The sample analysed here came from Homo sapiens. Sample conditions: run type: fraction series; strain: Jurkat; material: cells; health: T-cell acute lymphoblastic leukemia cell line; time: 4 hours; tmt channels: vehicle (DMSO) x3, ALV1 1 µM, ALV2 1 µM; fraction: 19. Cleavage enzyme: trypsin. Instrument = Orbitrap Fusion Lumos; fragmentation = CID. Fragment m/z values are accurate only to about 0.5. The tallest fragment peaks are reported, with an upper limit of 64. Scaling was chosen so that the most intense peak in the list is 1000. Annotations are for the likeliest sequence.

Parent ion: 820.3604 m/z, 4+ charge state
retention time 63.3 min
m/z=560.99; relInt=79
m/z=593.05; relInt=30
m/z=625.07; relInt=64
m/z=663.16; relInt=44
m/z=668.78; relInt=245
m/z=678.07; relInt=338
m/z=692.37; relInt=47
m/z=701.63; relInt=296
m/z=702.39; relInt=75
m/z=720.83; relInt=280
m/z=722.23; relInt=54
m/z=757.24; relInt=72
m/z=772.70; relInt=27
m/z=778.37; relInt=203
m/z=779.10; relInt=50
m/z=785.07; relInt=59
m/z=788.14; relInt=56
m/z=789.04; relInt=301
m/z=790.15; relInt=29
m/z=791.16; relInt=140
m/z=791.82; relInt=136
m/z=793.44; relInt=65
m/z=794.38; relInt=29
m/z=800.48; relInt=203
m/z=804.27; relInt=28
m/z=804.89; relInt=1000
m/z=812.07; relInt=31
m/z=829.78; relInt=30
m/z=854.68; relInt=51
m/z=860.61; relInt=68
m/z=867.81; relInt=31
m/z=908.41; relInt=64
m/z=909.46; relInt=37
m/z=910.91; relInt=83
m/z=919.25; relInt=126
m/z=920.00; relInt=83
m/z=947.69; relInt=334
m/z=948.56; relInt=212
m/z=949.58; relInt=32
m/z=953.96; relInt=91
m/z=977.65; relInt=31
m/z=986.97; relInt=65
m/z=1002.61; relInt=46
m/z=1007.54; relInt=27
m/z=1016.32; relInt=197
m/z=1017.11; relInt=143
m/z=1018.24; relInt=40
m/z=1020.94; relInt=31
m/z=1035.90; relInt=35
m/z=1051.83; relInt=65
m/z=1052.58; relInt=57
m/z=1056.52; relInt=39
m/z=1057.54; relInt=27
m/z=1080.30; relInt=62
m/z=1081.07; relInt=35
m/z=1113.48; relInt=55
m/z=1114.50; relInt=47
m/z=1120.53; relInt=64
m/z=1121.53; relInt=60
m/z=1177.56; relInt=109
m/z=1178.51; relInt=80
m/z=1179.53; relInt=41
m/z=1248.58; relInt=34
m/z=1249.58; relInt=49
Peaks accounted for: 793.44 -> y6; 1177.56 -> y10; 1248.58 -> y11; 701.63 -> b5; 919.25 -> b14^2; 1016.32 -> b16^2; 678.07 -> b16^3; 1051.83 -> b17^2; 1080.30 -> b18^2; 947.69 -> b7 or b15^2; 794.38 -> y6 isotope; 1178.51 -> y10 isotope
Top hit: [+229.1629]-EGGIDMDAFQEREEGHAGPDDNEEVM[+15.9949]R
Est. probability: 99%
Modified residues: a TMT 6/10/11-plex tag on the N-terminus and oxidation on M26 | Chemical formula: C130[13C]4H205N38[15N]O53S2 | Monoisotopic mass: 3277.4091 Da | Precursor mass error: +1.0 ppm | Matched intensity: 26% | Cleavages seen: 6 of 26 | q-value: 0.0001